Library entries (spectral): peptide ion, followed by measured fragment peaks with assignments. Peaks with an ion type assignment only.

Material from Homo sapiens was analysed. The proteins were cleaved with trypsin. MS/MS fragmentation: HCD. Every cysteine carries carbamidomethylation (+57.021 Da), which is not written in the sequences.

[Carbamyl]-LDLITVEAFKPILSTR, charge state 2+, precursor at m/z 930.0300
120.08 21 imm F
129.10 16 a1
157.10 11 b1
173.13 7 TV-CO internal
175.12 24 y1
197.13 9 IT-H2O internal
199.18 8 LI-CO internal
201.12 15 TV internal
211.14 7 PI internal
215.14 23 IT internal
227.17 9 LI internal
229.12 15 DL internal
272.12 49 b2
342.20 11 DLI internal
357.21 43 a3
363.20 6 y3
385.21 100 b3
443.25 7 DLIT internal
476.28 6 y4
498.29 33 b4
581.33 44 y10++
599.34 16 b5
630.87 6 y11++
680.40 22 b6-H2O
681.39 23 y12++
686.42 63 y6
737.93 8 y13++
814.52 27 y7
851.99 6 y15++
1161.66 80 y10
1260.73 36 y11
1361.78 84 y12
1474.86 19 y13
Conf.: 99%

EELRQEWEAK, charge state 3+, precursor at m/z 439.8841
129.10 54 y1-H2O
130.09 36 y1-NH3
147.11 52 y1
159.09 50 imm W
200.14 23 y2-H2O
201.12 9 y2-NH3
218.15 100 y2
231.10 13 a2
241.08 29 b2-H2O
270.19 9 LR internal
285.17 8 RQ internal
316.13 13 EW internal
329.18 48 y3-H2O
347.19 19 y3
354.16 7 b3-H2O
414.21 12 RQE internal
465.23 36 y7-NH3++
473.74 44 y7++
510.27 69 b4-H2O
521.77 20 y8-NH3++
527.29 37 ELRQ internal
530.28 34 y8++
533.27 47 y4
594.80 7 y9++
600.28 7 RQEW internal
638.32 41 b5-H2O
644.30 8 y5-H2O
662.31 12 y5
767.36 30 b6-H2O
773.35 12 y6-NH3
Conf.: 99%

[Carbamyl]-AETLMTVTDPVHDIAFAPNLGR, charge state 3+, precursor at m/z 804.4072
120.08 21 imm F
173.13 11 TV-CO internal
175.12 9 y1
185.13 9 IA internal
201.12 28 TV internal
213.09 10 DP internal
229.12 14 DI internal
244.09 38 b2
253.09 16 HD internal
327.13 100 b3-H2O
345.14 59 b3
440.21 81 b4-H2O
449.21 21 DPVH internal
458.22 27 b4
539.29 17 y5-NH3
556.32 44 y5
605.82 25 y11++
627.36 28 y6
703.88 36 y13++
774.43 26 y7
811.92 17 y15++
845.46 49 y8
911.98 19 y17++
958.55 46 y9
1073.58 52 y10
1210.63 39 y11
Conf.: 99%

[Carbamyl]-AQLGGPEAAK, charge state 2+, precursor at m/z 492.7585
70.07 51 imm P
84.04 40 imm E-H2O
84.08 13 imm K-NH3
86.10 54 imm L/I
87.06 26 a1
101.07 100 imm Q
102.06 13 imm E
115.05 60 b1
127.09 3 GP-CO internal
129.10 19 y1-H2O
130.09 7 y1-NH3
143.12 11 LG-CO internal
147.11 22 y1
155.08 13 GP internal
171.11 5 LG internal
199.11 4 PE-CO internal
215.11 13 a2
218.15 13 y2
226.08 11 b2-NH3
227.10 15 PE internal
243.11 81 b2
284.12 5 GPE internal
289.19 21 y3
298.14 12 PEA internal
355.16 4 GPEA internal
515.28 17 y5
572.30 21 y6
629.32 75 y7
742.41 36 y8
Conf.: 99%

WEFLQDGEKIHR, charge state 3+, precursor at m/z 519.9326
120.08 46 imm F
159.09 100 imm W
175.12 100 y1
288.13 18 a2
312.18 66 y2
316.13 31 b2
370.21 35 y6++
425.26 53 y3
482.75 37 y8-H2O++
483.25 63 y8-NH3++
491.76 28 y8++
548.30 59 y9++
553.36 51 y4
621.83 60 y10++
677.35 37 y11-H2O++
686.36 25 y11++
739.42 96 y6
854.45 82 y7
965.49 29 y8-NH3
982.51 45 y8
Conf.: 99%